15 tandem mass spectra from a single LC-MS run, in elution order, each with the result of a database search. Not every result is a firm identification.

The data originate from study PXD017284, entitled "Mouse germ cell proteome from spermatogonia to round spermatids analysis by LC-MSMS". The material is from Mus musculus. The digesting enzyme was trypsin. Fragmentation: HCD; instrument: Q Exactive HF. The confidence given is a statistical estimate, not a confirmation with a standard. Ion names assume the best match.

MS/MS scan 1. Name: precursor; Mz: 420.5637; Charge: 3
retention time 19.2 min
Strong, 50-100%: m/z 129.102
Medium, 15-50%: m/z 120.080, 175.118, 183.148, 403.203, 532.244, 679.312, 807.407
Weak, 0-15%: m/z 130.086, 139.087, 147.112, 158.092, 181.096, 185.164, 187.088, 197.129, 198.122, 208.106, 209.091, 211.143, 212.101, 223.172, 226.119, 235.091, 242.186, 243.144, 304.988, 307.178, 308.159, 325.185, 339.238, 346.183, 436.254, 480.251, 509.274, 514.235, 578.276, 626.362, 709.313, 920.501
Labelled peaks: 175.118 = y1, 346.183 = y3, 403.203 = y4, 532.244 = y5, 679.312 = y6, 807.407 = y7, 509.274 = y9 2+, 243.144 = b2, 158.092 = y1-NH3, 514.235 = y5-H2O, 226.119 = b2-NH3, 436.254 = b4-NH3, 183.148 = int(PI-CO), 211.143 = int(PI), 212.101 = int(NP), 242.186 = int(IK), 325.185 = int(NPI), 339.238 = int(PIK), 120.080 = imm. F
Likeliest peptide: KNPIKFEGGNR (99%)
Cleavages seen: 7 of 10
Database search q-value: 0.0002
Taxon: Mus musculus
Measured neutral mass: 1258.669 Da

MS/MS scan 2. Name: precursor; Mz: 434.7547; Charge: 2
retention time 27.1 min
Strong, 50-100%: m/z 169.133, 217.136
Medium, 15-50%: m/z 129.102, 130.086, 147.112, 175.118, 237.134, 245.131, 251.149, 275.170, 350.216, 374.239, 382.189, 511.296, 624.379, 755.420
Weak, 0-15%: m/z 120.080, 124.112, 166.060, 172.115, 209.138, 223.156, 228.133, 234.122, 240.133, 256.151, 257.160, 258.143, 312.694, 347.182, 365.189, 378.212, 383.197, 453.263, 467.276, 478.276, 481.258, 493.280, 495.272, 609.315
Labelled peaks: 147.112 = y1, 275.170 = y2, 374.239 = y3, 511.296 = y4, 256.151 = y4 2+, 624.379 = y5, 312.694 = y5 2+, 755.420 = y6, 378.212 = y6 2+, 245.131 = b2, 495.272 = b4, 129.102 = y1-H2O, 130.086 = y1-NH3, 257.160 = y2-H2O, 258.143 = y2-NH3, 217.136 = a2, 467.276 = a4, 209.138 = int(HV-CO), 223.156 = int(LH-CO), 228.133 = int(VQ), 237.134 = int(HV), 251.149 = int(LH), 350.216 = int(LHV), 365.189 = int(HVQ), 382.189 = int(MLH), 478.276 = int(LHVQ), 481.258 = int(MLHV)
Likeliest peptide: LMLHVQK (99%)
Cleavages seen: 6 of 6
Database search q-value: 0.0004
Taxon: Mus musculus
Measured neutral mass: 867.495 Da

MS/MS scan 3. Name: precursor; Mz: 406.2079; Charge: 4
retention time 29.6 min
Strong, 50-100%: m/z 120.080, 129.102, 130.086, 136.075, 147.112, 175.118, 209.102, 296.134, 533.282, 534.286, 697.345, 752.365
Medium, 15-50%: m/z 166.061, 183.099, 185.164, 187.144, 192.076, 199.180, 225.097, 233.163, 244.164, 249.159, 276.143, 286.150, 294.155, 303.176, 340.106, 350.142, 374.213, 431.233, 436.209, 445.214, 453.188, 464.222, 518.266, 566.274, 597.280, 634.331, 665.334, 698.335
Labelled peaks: 175.118 = y1, 303.176 = y2, 374.213 = y3, 431.233 = y4, 518.266 = y5, 665.334 = y6, 752.365 = y7, 445.214 = y8 2+, 209.102 = b2, 296.134 = b3, 464.222 = b5, 634.331 = b7, 286.150 = y2-NH3, 436.209 = y8-H2O 2+, 225.097 = int(HS), 294.155 = int(GVH), 120.080 = imm. F
Likeliest peptide: AHSPALGVHSFSGAQR (99%)
Cleavages seen: 12 of 15
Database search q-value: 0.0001
Taxon: Mus musculus
Measured neutral mass: 1620.802 Da

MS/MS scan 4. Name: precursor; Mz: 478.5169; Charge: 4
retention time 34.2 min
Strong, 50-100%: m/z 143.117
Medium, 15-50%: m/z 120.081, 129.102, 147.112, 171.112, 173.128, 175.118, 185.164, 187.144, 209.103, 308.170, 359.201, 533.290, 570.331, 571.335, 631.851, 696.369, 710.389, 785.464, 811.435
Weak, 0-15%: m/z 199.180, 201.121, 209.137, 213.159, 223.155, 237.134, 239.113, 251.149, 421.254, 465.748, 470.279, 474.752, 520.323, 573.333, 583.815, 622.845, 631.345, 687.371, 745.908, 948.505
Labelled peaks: 175.118 = y1, 533.290 = y9 2+, 583.815 = y10 2+, 696.369 = y12 2+, 745.908 = y13 2+, 213.159 = b2, 421.254 = b4, 520.323 = b5, 687.371 = y12-H2O 2+, 185.164 = a2, 308.170 = int(VAH)
Likeliest peptide: IVAHVPQTPVRPETPNR (90%)
Cleavages seen: 6 of 16
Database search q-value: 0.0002
Taxon: Mus musculus
Measured neutral mass: 1910.038 Da
Probable second peptide in the scan: AVSLLHTHTIPSR (3+, m/z 477.94): 171.112 = b2, 359.201 = y3, 573.333 = y5, 710.389 = y6, 811.435 = y7

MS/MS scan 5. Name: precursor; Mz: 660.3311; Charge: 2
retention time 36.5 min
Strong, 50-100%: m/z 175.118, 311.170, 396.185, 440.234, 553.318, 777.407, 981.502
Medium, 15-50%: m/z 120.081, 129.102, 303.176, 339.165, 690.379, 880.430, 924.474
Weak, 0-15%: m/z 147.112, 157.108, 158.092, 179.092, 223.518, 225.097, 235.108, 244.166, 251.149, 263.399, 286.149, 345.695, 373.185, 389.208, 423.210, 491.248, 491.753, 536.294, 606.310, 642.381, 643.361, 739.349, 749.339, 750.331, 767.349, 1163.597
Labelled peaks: 175.118 = y1, 303.176 = y2, 440.234 = y3, 553.318 = y4, 690.379 = y5, 345.695 = y5 2+, 777.407 = y6, 389.208 = y6 2+, 924.474 = y7, 981.502 = y8, 491.248 = y8 2+, 339.165 = b3, 396.185 = b4, 767.349 = b7, 880.430 = b8, 157.108 = y1-H2O, 158.092 = y1-NH3, 286.149 = y2-NH3, 423.210 = y3-NH3, 536.294 = y4-NH3, 749.339 = b7-H2O, 311.170 = a3, 739.349 = a7, 225.097 = int(SH), 235.108 = int(FS), 251.149 = int(HL), 120.081 = imm. F
Likeliest peptide: [Gln->pyro-Glu]-QNIGFSHLHQR (99%)
Cleavages seen: 8 of 10
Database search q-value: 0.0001
Taxon: Mus musculus
Measured neutral mass: 1318.648 Da

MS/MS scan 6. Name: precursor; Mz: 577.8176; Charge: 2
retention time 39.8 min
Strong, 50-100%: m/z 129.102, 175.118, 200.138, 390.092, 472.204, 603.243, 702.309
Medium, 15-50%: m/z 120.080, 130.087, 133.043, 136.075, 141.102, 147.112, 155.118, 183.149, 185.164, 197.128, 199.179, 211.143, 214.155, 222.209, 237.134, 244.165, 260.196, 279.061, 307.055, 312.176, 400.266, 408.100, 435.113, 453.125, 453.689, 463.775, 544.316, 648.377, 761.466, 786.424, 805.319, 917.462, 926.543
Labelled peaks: 147.112 = y1, 648.377 = b6, 761.466 = b7, 129.102 = y1-H2O, 130.087 = y1-NH3, 133.043 = imm. C(cam)
Likeliest peptide: [Gln->pyro-Glu]-QGRPIILC[Carbamidomethyl]SK (90%)
Cleavages seen: 3 of 9
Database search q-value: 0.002
Taxon: Mus musculus
Measured neutral mass: 1153.621 Da

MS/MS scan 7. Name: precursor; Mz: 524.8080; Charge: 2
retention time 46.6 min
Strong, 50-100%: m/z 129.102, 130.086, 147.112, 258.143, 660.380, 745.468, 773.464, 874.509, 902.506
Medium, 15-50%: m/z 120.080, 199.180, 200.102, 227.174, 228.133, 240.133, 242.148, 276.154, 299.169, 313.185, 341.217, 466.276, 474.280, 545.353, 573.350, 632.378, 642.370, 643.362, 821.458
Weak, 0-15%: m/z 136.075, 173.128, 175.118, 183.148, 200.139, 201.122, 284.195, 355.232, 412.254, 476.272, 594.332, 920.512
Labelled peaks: 147.112 = y1, 276.154 = y2, 476.272 = y4, 474.280 = b4, 573.350 = b5, 660.380 = b6, 773.464 = b7, 902.506 = b8, 129.102 = y1-H2O, 130.086 = y1-NH3, 258.143 = y2-H2O, 642.370 = b6-H2O, 545.353 = a5, 745.468 = a7, 874.509 = a8, 173.128 = int(SL-CO), 201.122 = int(SL), 120.080 = imm. F
Likeliest peptide: RLFGVSLEK (99%)
Cleavages seen: 5 of 8
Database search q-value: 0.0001
Taxon: Mus musculus
Measured neutral mass: 1047.601 Da

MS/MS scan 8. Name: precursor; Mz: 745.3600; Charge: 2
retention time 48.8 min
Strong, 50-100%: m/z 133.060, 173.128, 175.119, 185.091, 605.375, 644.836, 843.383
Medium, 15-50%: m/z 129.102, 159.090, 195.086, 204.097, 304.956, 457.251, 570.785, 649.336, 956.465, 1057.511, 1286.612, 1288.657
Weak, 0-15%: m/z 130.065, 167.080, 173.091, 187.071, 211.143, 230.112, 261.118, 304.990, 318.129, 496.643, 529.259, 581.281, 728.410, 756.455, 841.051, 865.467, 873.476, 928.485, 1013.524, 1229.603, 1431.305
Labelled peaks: 133.060 = y1, 204.097 = y2, 261.118 = y3, 843.383 = b7, 956.465 = b8, 1057.511 = b9, 529.259 = b9 2+, 1229.603 = b11, 1286.612 = b12, 187.071 = y2-NH3, 570.785 = b10-H2O 2+, 230.112 = int(TAG), 159.090 = imm. W
Likeliest peptide: RPVC[Carbamidomethyl]SGWLTTAGAN (90%)
Cleavages seen: 6 of 13
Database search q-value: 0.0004
Taxon: Mus musculus
Measured neutral mass: 1488.705 Da

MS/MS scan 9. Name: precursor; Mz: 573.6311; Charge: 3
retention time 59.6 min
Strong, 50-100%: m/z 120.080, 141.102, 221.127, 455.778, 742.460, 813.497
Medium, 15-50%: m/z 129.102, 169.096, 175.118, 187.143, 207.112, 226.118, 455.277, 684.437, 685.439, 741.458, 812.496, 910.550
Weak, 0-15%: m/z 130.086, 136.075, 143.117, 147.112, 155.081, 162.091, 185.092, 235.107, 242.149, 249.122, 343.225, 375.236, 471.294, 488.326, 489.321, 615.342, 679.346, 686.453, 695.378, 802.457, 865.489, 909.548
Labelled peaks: 147.112 = y1, 679.346 = y6, 249.122 = b2, 129.102 = y1-H2O, 130.086 = y1-NH3, 615.342 = y6-CH4SO, 865.489 = y8-CH4SO, 221.127 = a2, 120.080 = imm. F
Likeliest peptide: TFQNSLVHLGLNTM[Oxidation]K (60%)
Measured neutral mass: 1717.871 Da

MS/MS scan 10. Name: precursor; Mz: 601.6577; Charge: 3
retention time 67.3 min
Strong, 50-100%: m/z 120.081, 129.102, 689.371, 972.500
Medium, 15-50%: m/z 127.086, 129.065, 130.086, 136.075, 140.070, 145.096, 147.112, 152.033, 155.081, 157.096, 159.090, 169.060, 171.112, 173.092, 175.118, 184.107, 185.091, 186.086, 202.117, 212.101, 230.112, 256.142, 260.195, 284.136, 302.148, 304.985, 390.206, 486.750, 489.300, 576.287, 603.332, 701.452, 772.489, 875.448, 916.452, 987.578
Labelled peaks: 147.112 = y1, 260.195 = y2, 489.300 = y5, 701.452 = y7, 772.489 = y8, 987.578 = y11, 186.086 = b2, 129.102 = y1-H2O, 130.086 = y1-NH3, 169.060 = b2-NH3, 212.101 = int(SAA-H2O), 230.112 = int(SAA)
Likeliest peptide: GQPTMTTVGSAAVLAGTIK (90%)
Cleavages seen: 7 of 18
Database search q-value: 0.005
Taxon: Mus musculus
Measured neutral mass: 1801.951 Da

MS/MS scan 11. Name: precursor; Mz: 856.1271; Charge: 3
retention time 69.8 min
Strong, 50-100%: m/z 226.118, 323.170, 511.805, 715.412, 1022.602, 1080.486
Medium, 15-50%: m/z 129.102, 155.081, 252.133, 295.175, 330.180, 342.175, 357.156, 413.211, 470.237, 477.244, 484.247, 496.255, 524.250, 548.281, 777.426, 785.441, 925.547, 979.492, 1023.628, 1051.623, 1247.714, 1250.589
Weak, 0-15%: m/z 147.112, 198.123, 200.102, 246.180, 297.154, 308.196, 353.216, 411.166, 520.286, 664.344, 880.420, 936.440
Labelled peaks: 147.112 = y1, 246.180 = y2, 715.412 = y7, 925.547 = y9, 1022.602 = y10, 511.805 = y10 2+, 1247.714 = y13, 785.441 = y17 2+, 200.102 = b3, 342.175 = b5, 413.211 = b6, 484.247 = b7, 129.102 = y1-H2O, 880.420 = b12-H2O, 979.492 = b13-H2O, 155.081 = int(PG), 226.118 = int(PGA), 252.133 = int(PPG), 297.154 = int(APGA), 308.196 = int(PPL), 323.170 = int(PPGA), 357.156 = int(PGMA), 470.237 = int(PGMAI), 477.244 = int(PPGAPG), 496.255 = int(PLPGM)
Likeliest peptide: GAAAAAAGQAGTVPPGAPGAPPLPGMAIVK (90%)
Cleavages seen: 11 of 29
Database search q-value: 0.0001
Taxon: Mus musculus
Measured neutral mass: 2565.359 Da

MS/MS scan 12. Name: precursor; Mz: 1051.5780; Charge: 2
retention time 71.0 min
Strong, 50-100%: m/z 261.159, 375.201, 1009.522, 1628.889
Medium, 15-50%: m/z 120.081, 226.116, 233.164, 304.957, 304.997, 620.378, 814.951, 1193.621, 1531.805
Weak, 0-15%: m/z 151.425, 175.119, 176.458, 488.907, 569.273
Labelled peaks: 1009.522 = y8, 1628.889 = y14, 814.951 = y14 2+, 261.159 = b2, 375.201 = b3, 233.164 = a2, 226.116 = int(PQ), 620.378 = int(PPQIAL), 120.081 = imm. F
Likeliest peptide: FINVPPQIALPMHQQLQK (60%)
Measured neutral mass: 2101.141 Da

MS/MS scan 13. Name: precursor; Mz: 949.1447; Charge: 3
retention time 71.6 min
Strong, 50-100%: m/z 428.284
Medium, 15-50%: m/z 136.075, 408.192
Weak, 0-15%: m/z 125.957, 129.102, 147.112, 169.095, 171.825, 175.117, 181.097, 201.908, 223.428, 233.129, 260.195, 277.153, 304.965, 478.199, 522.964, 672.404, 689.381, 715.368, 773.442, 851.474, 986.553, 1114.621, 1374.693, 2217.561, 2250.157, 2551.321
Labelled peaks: 147.112 = y1, 260.195 = y2, 672.404 = y6, 773.442 = y7, 986.553 = y9, 1114.621 = y10, 478.199 = b5, 129.102 = y1-H2O
Likeliest peptide: TAMSSPGNSAPSASTTAVIQNVTGQNIIK (90%)
Cleavages seen: 7 of 28
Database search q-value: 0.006
Taxon: Mus musculus
Measured neutral mass: 2844.412 Da

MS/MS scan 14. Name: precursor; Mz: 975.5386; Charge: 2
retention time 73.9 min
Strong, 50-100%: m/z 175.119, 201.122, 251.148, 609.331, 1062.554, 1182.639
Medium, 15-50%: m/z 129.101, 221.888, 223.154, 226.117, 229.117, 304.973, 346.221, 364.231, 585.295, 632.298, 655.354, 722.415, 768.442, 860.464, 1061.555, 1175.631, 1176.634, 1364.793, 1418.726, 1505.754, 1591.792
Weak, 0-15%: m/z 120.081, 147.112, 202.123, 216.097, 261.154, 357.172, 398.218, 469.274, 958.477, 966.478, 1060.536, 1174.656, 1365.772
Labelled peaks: 147.112 = y1, 261.154 = y2, 632.298 = y5, 1182.639 = y10, 251.148 = b2, 364.231 = b3, 655.354 = b5, 768.442 = b6, 129.101 = y1-H2O, 346.221 = b3-H2O, 223.154 = a2
Likeliest peptide: HLIYQIPQLLVNQENK (90%)
Cleavages seen: 7 of 15
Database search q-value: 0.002
Taxon: Mus musculus
Measured neutral mass: 1949.063 Da

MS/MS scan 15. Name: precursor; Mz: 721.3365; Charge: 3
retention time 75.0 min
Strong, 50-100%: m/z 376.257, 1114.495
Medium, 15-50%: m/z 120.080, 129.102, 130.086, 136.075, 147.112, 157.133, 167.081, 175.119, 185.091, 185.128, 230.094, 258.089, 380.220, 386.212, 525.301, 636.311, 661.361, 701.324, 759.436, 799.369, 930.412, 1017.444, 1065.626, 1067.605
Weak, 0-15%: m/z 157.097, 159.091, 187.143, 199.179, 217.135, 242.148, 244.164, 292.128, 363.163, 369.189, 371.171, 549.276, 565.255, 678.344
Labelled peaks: 175.119 = y1, 386.212 = y3, 549.276 = y4, 636.311 = y5, 799.369 = y6, 930.412 = y7, 1017.444 = y8, 1114.495 = y9, 565.255 = b5, 678.344 = b6, 369.189 = y3-NH3, 185.091 = b2-H2O, 363.163 = int(YQA), 371.171 = int(LPC[Carbamidomethyl]), 136.075 = imm. Y
Likeliest peptide: TTYQALPC[Carbamidomethyl]LPSMYSYPNR (99%)
Cleavages seen: 10 of 17
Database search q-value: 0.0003
Taxon: Mus musculus
Measured neutral mass: 2160.988 Da